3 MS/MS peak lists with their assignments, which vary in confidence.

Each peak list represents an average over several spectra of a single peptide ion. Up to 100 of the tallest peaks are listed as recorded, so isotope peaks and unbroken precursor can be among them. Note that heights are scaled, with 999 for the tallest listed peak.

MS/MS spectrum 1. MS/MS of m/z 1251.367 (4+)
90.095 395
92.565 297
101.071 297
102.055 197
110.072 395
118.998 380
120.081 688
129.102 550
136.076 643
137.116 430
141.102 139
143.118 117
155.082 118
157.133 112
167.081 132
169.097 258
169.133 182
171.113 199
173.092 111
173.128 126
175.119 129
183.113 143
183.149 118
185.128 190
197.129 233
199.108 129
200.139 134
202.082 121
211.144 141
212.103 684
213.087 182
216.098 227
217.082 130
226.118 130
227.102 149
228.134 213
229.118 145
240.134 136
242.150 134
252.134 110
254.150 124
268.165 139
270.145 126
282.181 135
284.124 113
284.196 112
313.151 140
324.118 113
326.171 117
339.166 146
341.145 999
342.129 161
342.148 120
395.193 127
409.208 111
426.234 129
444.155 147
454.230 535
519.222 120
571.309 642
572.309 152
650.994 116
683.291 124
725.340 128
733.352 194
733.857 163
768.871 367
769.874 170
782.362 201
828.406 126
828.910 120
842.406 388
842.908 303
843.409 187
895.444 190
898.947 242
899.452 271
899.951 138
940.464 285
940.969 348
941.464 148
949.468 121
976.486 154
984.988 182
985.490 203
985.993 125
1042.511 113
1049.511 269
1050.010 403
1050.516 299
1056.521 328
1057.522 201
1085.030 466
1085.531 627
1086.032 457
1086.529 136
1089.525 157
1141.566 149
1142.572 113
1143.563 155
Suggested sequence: LSAC[Carbamidomethyl]HNVLFTGHQAFLTAEALTSISQTTLQN[Deamidated]LSN[Deamidated]LEKGETCPNELV
Conf.: strong
Chemical formula: C216H345N57O75S2
Bonds covered: 16 of 45
What each peak is:
341.145,int PNE
120.081,imm(F)
571.309,y5
1085.531,b20++ isotope
454.230,int PNEL
1085.030,b20++
1086.032,b20++ 2nd isotope
1050.010,b19++ isotope
110.072,imm(H)
842.406,b15++
768.871,b14++
940.969,b17-H2O++ isotope
842.908,b15++ isotope
1050.516,b19++ 2nd isotope
101.071,imm(Q)
940.464,b17-H2O++
899.452,b16++ isotope
1049.511,b19++
898.947,b16++
985.490,b18++ isotope
782.362,b7
102.055,imm(E)
733.352,b13++
895.444,b8
843.409,b15++ 2nd isotope
984.988,b18++
733.857,b13++ isotope
1089.525,y10
1143.563,b10
976.486,b18-NH3++
572.309,y5 isotope
1141.566,b21++
941.464,b17-H2O++ 2nd isotope
444.155,int CPNE
183.113,b2-H2O
899.951,b16++ 2nd isotope
1086.529,b20++ 3rd isotope
173.128,a2
985.993,b18++ 2nd isotope
683.291,b6
254.150,b3-H2O
949.468,b17++
342.148,int PNE isotope
1042.511,b9

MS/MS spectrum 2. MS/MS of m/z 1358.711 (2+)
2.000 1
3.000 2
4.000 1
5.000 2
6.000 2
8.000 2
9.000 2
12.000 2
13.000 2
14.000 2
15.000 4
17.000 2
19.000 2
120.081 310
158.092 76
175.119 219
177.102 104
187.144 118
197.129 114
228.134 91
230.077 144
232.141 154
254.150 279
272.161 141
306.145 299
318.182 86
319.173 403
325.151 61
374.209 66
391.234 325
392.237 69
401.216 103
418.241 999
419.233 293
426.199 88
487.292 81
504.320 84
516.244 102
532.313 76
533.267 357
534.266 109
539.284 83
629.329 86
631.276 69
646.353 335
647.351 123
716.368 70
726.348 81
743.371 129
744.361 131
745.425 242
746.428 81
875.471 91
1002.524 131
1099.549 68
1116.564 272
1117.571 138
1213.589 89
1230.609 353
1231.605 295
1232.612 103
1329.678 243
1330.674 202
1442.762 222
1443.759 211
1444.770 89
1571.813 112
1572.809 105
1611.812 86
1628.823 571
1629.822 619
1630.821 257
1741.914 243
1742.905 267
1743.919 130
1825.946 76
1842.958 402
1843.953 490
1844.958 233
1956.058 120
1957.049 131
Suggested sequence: LTGFLN[Deamidated]NITLGELVNNQEVLDVSGR
Conf.: weak
Could also be: LTGFLNN[Deamidated]ITLGELVNNQEVLDVSGR (very weak)
The fragments leave the site open.
What each peak is, assuming the first:
418.241,y4
1629.822,y15 isotope
1628.823,y15
1843.953,b17 isotope
319.173,y3
1842.958,b17
533.267,y5
1230.609,y11
646.353,y6
391.234,a4
120.081,imm(F)
306.145,int TGF
1231.605,y11 isotope
419.233,b4
254.150,b3-H2O
1116.564,y10
1742.905,y16 isotope
1630.821,y15 2nd isotope
1329.678,y12
1741.914,y16
745.425,y7
1844.958,b17 2nd isotope
1442.762,y13
175.119,y1
1443.759,y13 isotope
1330.674,y12 isotope
232.141,y2
230.077,int N[Deamidated]N
272.161,b3
1117.571,y10 isotope
1002.524,y9
1957.049,y18 isotope
744.361,b7-NH3
1743.919,y16 2nd isotope
743.371,b7-H2O
647.351,y6 isotope
1956.058,y18
187.144,a2
197.129,b2-H2O
1571.813,y14
534.266,y5 isotope
1572.809,y14 isotope
1232.612,y11 2nd isotope
401.216,b4-H2O
516.244,y5-NH3
228.134,int NI
1444.770,y13 2nd isotope
1213.589,y11-NH3
629.329,b6-H2O
1611.812,y15-NH3
318.182,int GFL
504.320,a5
746.428,y7 isotope
1825.946,b17-NH3
158.092,y1-NH3
532.313,b5
392.237,a4 isotope

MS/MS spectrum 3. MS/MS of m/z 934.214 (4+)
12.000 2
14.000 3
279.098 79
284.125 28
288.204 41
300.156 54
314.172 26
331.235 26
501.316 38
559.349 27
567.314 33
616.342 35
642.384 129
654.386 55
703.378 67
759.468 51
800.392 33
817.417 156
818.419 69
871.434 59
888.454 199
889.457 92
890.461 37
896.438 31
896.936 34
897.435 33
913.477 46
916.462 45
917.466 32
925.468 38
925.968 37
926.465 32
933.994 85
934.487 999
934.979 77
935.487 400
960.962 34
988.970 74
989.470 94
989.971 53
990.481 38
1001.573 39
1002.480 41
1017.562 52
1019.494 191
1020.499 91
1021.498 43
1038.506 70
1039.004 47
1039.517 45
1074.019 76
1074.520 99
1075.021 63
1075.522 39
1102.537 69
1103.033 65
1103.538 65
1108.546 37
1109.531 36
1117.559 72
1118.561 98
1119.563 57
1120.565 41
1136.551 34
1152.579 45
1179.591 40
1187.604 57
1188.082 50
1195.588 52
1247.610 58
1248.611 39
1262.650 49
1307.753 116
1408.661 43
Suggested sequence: LNPGEAM[Oxidation]FLFAETPHAYLQGVALEVMANSDNVLR
Conf.: strong
Chemical formula: C166H257N43O51S2
Bonds covered: 12 of 33
What each peak is:
888.454,y8
1019.494,y9
817.417,y7
1074.520,b19++ isotope
1118.561,y10
889.457,y8 isotope
1020.499,y9 isotope
1074.019,b19++
818.419,y7 isotope
1102.537,b20++
703.378,y6
1103.538,b20++ 2nd isotope
1103.033,b20++ isotope
1075.021,b19++ 2nd isotope
871.434,y8-NH3
1247.610,y11
1119.563,y10 isotope
1021.498,y9 2nd isotope
1120.565,y10 2nd isotope
288.204,y2
1075.522,b19++ 3rd isotope
1248.611,y11 isotope
925.468,b9-CH4SO
501.316,y4
1108.546,a10
890.461,y8 2nd isotope
616.342,y5
1136.551,b10
800.392,y7-NH3
926.465,b9-CH4SO isotope
284.125,int PGE
314.172,int ALE

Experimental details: The sample derives from Escherichia coli. Which fragmentation method? HCD.